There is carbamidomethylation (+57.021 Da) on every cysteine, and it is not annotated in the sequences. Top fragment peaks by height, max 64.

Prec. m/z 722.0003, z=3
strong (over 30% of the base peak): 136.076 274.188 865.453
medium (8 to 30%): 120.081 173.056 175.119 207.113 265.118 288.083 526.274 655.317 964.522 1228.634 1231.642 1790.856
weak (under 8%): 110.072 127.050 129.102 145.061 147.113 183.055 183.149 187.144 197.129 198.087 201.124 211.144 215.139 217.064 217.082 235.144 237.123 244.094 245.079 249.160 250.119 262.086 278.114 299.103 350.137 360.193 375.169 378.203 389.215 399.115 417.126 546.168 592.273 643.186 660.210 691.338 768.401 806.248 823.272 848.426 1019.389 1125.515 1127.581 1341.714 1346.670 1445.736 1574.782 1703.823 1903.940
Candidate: N(+0.98)GDEENYITYVPLEHDVR (fairly confident, 95%)
Mass error: +1.6 ppm; Intensity explained: 75%; Bond coverage: 16 of 17; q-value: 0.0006; Protein match: SFRICE_035149 (SFRICE_035149, A0A2H1WWE5); Location: 149-166; Observed mass: 2162.979 Da; Order not shown by the fragments: N1-G2
Explained peaks:
110.072  Imm-H
136.076  Imm-Y
145.061  a2
173.056  b2
175.119  y1
183.149  int(PL-CO)
187.144  int(IT-CO)
197.129  int(VP)
211.144  int(PL)
215.139  int(IT)
217.082  int(DE-CO)
237.123  int(TY-CO)
244.094  int(EN)
245.079  int(DE)
250.119  int(NY-CO)
265.118  int(TY)
274.188  y2
278.114  int(NY)
288.083  b3
360.193  int(YVP)
378.203  int(YIT)
389.215  y3
399.115  b4-H2O
417.126  b4
526.274  y4
546.168  b5
592.273  int(PLEHD)
643.186  b6-NH3
655.317  y5
660.210  b6
691.338  int(PLEHDV)
768.401  y6
806.248  b7-NH3
823.272  b7
848.426  y7-NH3
865.453  y7
964.522  y8
1019.389  b9-H2O
1127.581  y9
1228.634  y10
1341.714  y11

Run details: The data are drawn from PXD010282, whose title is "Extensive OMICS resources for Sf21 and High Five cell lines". The study's record names Spodoptera frugiperda and Trichoplusia ni. Sample details: strain: Sf21; material: cells; extract: tryptic peptides, high pH reversed-phase prefractionated; method: MaxQuant Andromeda peak list, HCD FTMS. Digestion of the proteins employed trypsin. Charge deconvolution was applied to those fragments whose charge was readable.